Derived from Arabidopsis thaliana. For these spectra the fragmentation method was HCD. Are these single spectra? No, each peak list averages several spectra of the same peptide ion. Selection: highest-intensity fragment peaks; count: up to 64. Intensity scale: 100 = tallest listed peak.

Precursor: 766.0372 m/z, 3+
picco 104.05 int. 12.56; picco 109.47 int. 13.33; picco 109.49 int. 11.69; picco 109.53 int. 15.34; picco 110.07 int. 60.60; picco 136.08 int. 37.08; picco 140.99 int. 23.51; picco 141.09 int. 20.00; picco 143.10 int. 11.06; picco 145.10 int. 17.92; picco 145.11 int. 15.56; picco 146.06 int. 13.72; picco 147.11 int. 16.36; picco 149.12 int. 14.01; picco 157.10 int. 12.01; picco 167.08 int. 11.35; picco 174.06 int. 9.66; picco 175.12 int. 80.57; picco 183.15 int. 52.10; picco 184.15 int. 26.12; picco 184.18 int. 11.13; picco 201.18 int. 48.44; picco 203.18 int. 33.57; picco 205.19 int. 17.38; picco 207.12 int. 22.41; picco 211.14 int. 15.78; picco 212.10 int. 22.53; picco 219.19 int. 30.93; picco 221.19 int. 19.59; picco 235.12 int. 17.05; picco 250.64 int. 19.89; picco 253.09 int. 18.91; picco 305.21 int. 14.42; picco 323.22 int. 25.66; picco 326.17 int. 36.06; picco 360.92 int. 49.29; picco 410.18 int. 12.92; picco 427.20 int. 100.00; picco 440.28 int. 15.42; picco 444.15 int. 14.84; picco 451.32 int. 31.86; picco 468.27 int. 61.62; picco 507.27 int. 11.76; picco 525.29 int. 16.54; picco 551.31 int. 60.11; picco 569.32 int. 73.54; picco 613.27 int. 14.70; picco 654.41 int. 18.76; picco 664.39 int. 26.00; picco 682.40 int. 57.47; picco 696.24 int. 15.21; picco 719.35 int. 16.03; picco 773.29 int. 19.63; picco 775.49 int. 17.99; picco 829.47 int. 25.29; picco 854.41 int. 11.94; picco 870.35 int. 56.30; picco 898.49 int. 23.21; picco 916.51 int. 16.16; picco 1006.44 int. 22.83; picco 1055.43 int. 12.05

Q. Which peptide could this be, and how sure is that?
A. {"(itraq8)-YTIFSPLDGQPC(cam)ADHDR": "very high, 99%"}

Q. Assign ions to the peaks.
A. 110.07 immonium H; 136.08 immonium Y; 175.12 y1+; 183.15 int PL-CO; 211.14 int PL; 253.09 int DH; 305.21 tag ion; 326.17 int PLD; 410.18 y3-NH3+; 427.20 y3+; 440.28 a1+; 444.15 int PC(cam)AD; 468.27 b1+; 551.31 b2-H2O+; 569.32 b2+; 613.27 y5+; 654.41 a3+; 664.39 b3-H2O+; 682.40 b3+; 696.24 int PC(cam)ADHD; 773.29 y6+; 829.47 b4+; 870.35 y7+; 898.49 b5-H2O+; 916.51 b5+; 1055.43 y9+

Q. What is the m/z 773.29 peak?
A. The ion observed at m/z 773.29 is y6+. It represents the last 6 residues (CADHDR), charge 1+.